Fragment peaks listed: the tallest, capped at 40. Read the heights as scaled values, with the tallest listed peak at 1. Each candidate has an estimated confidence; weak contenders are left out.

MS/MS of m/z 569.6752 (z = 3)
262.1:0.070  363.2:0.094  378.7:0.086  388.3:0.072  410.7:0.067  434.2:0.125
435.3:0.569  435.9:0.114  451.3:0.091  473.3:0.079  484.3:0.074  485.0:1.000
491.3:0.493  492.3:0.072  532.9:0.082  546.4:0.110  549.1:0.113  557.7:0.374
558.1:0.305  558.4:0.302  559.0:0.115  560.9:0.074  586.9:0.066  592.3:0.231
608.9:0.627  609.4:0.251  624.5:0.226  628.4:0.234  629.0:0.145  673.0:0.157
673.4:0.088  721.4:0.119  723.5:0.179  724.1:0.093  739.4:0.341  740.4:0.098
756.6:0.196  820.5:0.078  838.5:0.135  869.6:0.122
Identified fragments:
b7++	485.0
b9++	608.9
b6++	435.3
y5	491.3
y7	739.4
b8++	558.4
b10-H2O++	628.4
y6	592.3
b5	756.6
b12++	723.5
b11++	673.0
y8	838.5
y4	434.2
b6	869.6
y7-H2O	721.4
b3	546.4
y7 M+1	740.4
y3	363.2
y10++	532.9
y5-H2O	473.3
y8-H2O	820.5
y5 M+1	492.3
y2	262.1
y8-H2O++	410.7
ID: (tmtpro)-GLAPLIVFTGATSR
Chance of being right: 99%
Modified residues: a TMTpro tag on the N-terminus
Chemical formula: C72[13C]7H132N18[15N]2O21
Cleavages seen: 10 of 13
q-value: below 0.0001
Source protein: DUF218 domain-containing protein (KY5_3709c, A0A291QB65)
Species: Streptomyces formicae
Neutral mass: 1706.004 Da
Residues the ladder does not order: G1-A3, S13-R14

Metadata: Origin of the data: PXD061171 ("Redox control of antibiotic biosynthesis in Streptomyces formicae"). Material from Streptomyces formicae was analysed. Sample conditions: material: whole-cell biomass; medium: SFM agar; time: 5 days growth. The sample was digested using trypsin. Spectra were acquired by CID fragmentation; the instrument was Orbitrap Eclipse. MS2 resolution: low (0.5 m/z tolerance).